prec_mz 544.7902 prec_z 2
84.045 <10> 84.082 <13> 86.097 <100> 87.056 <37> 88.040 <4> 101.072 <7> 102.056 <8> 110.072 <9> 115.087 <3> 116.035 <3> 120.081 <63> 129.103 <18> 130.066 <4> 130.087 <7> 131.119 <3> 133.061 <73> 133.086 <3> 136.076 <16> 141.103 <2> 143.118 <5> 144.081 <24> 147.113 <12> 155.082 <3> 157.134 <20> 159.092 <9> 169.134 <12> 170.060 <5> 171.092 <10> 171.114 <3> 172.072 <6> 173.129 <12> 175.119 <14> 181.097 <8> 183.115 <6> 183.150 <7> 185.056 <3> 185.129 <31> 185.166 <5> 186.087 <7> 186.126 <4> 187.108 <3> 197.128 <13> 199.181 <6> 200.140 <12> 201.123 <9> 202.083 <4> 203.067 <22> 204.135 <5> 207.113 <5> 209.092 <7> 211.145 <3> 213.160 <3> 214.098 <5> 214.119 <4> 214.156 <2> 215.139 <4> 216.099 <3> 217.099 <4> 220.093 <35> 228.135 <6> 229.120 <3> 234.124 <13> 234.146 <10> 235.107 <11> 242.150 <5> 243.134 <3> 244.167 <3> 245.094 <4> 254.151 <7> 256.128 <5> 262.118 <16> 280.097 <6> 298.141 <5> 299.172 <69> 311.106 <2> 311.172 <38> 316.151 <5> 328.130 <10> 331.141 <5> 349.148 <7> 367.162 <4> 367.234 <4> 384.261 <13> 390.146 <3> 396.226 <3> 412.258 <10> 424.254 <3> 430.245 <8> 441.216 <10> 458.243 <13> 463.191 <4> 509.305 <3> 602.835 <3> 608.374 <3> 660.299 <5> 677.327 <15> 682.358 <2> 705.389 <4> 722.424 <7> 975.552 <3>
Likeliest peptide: LANLPVNFSN, 99%
Error: -0.3 ppm
Share of listed intensity explained: 65%
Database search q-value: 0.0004
Source protein: Adenylosuccinate lyase (SMACR_05360, A0A8S8ZNG2)
Location: 290-299
Taxon: Sordaria macrospora
Observed mass: 1087.566 Da
Termini: one end was not made by the enzyme
Residues whose order the peaks leave open: L1-A2
Fragment annotation: 86.097 = imm(L/I) | 87.056 = imm(N) | 116.035 = y1-NH3 | 120.081 = imm(F) | 133.061 = y1 | 157.134 = a2 | 169.134 = internal PV-CO | 183.150 = internal LP-CO | 185.129 = b2 | 186.087 = internal AN | 186.126 = internal VN-CO | 197.128 = internal PV | 200.140 = internal NL-CO | 202.083 = y2-H2O | 203.067 = y2-NH3 | 207.113 = internal FS-CO | 211.145 = internal LP | 214.119 = internal VN | 217.099 = internal FS-H2O | 220.093 = y2 | 228.135 = internal NL | 234.124 = internal NF-CO | 235.107 = internal FS | 262.118 = internal NF | 299.172 = b3 | 311.172 = internal PVN | 349.148 = y3-H2O | 367.162 = y3 | 384.261 = a4 | 396.226 = internal ANLP | 412.258 = b4 | 424.254 = internal NLPV | 458.243 = internal PVNF | 463.191 = y4-H2O | 509.305 = b5 | 608.374 = b6 | 660.299 = y6-NH3 | 677.327 = y6 | 705.389 = b7-NH3 | 722.424 = b7

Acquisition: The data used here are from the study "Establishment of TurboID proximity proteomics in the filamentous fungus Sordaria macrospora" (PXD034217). The specimen is from Sordaria macrospora. Sample conditions: material: mycelium; medium: Sordaria Westergaard's medium with 50 nM biotin and 40 mg/L arginine; time: 4 days growth; treatment: biotin boost 10 µM, 30 min; extract: biotin affinity purification (Strep-Tactin). Proteolytic enzyme: trypsin. Tandem mass spectra were obtained on Q Exactive HF. Fragments with a clear isotope pattern were recalculated as singly charged ions.